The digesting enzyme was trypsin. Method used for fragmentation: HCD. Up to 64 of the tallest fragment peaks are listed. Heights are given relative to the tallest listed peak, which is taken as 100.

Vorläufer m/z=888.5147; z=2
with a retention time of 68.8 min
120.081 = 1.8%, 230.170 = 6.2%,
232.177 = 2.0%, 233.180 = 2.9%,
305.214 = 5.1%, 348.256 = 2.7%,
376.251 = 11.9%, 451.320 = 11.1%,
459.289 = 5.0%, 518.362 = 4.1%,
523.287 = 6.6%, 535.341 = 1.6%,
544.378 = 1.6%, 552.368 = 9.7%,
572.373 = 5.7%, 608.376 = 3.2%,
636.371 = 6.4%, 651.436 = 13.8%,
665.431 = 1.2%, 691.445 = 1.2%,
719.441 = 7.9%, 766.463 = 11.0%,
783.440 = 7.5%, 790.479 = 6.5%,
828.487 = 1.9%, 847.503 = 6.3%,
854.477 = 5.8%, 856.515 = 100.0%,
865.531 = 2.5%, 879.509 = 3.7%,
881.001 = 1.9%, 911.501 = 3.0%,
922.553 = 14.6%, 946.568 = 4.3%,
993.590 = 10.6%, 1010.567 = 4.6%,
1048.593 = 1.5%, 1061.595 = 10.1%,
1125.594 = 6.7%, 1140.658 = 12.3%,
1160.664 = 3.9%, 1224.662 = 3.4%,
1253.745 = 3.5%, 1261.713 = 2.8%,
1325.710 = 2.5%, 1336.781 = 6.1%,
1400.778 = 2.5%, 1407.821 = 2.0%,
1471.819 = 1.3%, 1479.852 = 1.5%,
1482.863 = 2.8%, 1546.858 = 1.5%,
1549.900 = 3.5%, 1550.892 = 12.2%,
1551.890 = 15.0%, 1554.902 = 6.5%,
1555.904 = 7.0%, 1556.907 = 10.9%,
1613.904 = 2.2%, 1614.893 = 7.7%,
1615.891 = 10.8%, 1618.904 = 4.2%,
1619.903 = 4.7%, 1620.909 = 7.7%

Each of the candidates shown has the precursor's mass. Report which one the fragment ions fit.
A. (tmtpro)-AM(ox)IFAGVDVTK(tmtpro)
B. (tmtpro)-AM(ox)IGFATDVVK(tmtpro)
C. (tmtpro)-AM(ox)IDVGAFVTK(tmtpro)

A, that is, (tmtpro)-AM(ox)IFAGVDVTK(tmtpro).

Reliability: 0.99
What each peak is: 120.081: F immonium, 305.214: intact tag, 348.256: a1, 376.251: b1, 451.320: y1, 459.289: b2-CH4SO, 523.287: b2, 535.341: y2-NH3, 552.368: y2, 572.373: b3-CH4SO, 608.376: a3, 636.371: b3, 651.436: y3, 719.441: b4-CH4SO, 766.463: y4, 783.440: b4, 790.479: b5-CH4SO, 847.503: b6-CH4SO, 854.477: b5, 856.515: parent-CH4SO²⁺, 865.531: y5, 879.509: parent-H2O²⁺, 911.501: b6, 922.553: y6, 946.568: b7-CH4SO, 993.590: y7, 1010.567: b7, 1061.595: b8-CH4SO, 1125.594: b8, 1140.658: y8, 1160.664: b9-CH4SO, 1224.662: b9, 1253.745: y9, 1261.713: b10-CH4SO, 1325.710: b10, 1336.781: y10-CH4SO, 1400.778: y10